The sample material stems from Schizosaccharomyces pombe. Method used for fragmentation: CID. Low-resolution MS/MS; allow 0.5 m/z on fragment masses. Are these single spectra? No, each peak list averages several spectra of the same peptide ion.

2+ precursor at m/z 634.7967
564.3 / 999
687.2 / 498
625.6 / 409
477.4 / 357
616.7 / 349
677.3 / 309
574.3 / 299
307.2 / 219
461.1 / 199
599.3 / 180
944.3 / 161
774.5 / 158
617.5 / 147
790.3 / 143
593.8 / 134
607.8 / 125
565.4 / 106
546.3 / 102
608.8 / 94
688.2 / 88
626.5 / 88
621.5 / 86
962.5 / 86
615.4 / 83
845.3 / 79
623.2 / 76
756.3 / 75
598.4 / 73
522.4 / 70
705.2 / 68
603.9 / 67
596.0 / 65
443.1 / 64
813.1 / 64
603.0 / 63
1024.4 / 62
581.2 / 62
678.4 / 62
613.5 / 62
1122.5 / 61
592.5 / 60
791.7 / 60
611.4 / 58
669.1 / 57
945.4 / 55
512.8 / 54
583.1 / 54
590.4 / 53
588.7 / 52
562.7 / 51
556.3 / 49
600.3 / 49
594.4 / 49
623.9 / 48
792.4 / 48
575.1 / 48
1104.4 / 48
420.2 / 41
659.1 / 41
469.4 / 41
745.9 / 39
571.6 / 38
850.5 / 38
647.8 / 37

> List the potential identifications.
EDSM[Oxidation]LLSGIC[Carbamidomethyl]K (99%)

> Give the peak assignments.
307.2,y2
420.2,y3
461.1,b4-H2O
469.4,y8^2
477.4,y4
512.8,y9^2
546.3,y5-H2O
564.3,y5
565.4,y5+i
574.3,b5-H2O
625.6,precursor-H2O^2
677.3,y6
678.4,y6+i
687.2,b6-H2O
688.2,b6-H2O+i
705.2,b6
774.5,b7-H2O
790.3,y7
792.4,b7
944.3,b9-H2O
945.4,b9-H2O+i
962.5,b9
1024.4,y9
1104.4,b10-H2O

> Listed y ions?
y2, y3, y4, y5, y6, y7, y8 and y9.

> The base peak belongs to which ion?
m/z: 564.3 | Ion: y5 | Description: the last 5 residues (SGICK), charge 1+

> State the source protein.
Chromodomain helicase hrp3 (hrp3, O14139), residues 1127 to 1137.